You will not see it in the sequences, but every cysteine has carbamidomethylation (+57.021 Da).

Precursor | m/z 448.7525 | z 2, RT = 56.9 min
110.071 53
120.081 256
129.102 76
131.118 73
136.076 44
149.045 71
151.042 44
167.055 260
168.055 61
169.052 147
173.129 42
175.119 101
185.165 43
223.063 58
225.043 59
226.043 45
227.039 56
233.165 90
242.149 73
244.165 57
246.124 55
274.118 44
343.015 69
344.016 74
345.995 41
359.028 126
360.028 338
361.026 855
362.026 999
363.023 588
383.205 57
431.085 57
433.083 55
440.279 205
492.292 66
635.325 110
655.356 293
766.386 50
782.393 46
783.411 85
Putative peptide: IQYAFVR
Conf.: secure, 99%
PTMs: none; Formula: C43H65N11O10; Monoisotopic mass: 895.4916 Da; Matched intensity: 16%; From protein: Drebrins and related actin binding proteins (A0A0F7SLZ2); Protein positions: 60-66; Residues whose order the peaks leave open: A4-V6
Annotated peaks:
y1: 175.12
y4: 492.29
y5: 655.36
y6: 783.41
b2: 242.15
y6-NH3: 766.39
immonium F: 120.08
immonium Y: 136.08

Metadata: Organism: Phaffia rhodozyma. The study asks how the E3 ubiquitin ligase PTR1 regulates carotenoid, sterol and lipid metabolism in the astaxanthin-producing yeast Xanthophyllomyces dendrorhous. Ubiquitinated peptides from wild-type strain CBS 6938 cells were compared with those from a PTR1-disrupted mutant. Conditions of this sample: strain: CBS 6938; genotype: wild type; material: cells; time: 12 h culture; extract: K-ε-GG ubiquitin remnant peptide enrichment. Protein digestion was performed with trypsin. The measurements used Q Exactive HF-X as the mass spectrometer and HCD for fragmentation.